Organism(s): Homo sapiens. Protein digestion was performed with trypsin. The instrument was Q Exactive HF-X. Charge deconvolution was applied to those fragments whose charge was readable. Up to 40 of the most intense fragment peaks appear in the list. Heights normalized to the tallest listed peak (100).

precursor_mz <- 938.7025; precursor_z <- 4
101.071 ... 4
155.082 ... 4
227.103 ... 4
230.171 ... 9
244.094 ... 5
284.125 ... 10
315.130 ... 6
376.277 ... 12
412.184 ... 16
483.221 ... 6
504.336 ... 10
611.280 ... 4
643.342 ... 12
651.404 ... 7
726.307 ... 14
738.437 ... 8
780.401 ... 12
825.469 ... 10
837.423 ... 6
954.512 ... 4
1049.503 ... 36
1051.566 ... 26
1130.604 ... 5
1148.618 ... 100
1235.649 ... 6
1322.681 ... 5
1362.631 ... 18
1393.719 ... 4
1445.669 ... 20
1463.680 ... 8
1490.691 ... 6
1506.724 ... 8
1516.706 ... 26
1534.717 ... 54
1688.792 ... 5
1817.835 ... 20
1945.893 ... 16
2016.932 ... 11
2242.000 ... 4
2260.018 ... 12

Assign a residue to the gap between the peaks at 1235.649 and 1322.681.
The gap amounts to 87.032; the matching residue is serine (S) at residue mass 87.032.

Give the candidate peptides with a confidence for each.
[TMT6plex]-EFHHGPDPTDTAPGEQAQDVASSPPESSFQK[TMT6plex] (firm)

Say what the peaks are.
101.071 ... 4 Imm-Q
155.082 ... 4 int GP
227.103 ... 4 int PE
230.171 ... 9 whole tag
244.094 ... 5 int QD
284.125 ... 10 int PGE
315.130 ... 6 int GEQ
376.277 ... 12 y1
412.184 ... 16 int PGEQ
483.221 ... 6 int PGEQA
504.336 ... 10 y2
611.280 ... 4 int PGEQAQ
643.342 ... 12 b3
651.404 ... 7 y3
726.307 ... 14 ?
738.437 ... 8 y4
780.401 ... 12 b4
825.469 ... 10 y5
837.423 ... 6 b5
954.512 ... 4 y6
1049.503 ... 36 b7
1051.566 ... 26 y7
1130.604 ... 5 y8-H2O
1148.618 ... 100 y8
1235.649 ... 6 y9
1322.681 ... 5 y10
1362.631 ... 18 b10
1393.719 ... 4 y11
1445.669 ... 20 b11-H2O
1463.680 ... 8 b11
1490.691 ... 6 ?
1506.724 ... 8 a12
1516.706 ... 26 b12-H2O
1534.717 ... 54 b12
1688.792 ... 5 b14
1817.835 ... 20 b15
1945.893 ... 16 b16
2016.932 ... 11 b17
2242.000 ... 4 b19-H2O
2260.018 ... 12 b19

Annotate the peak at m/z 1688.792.
The signal at m/z 1688.792 is annotated b14: the first 14 residues (EFHHGPDPTDTAPG), charge 1+.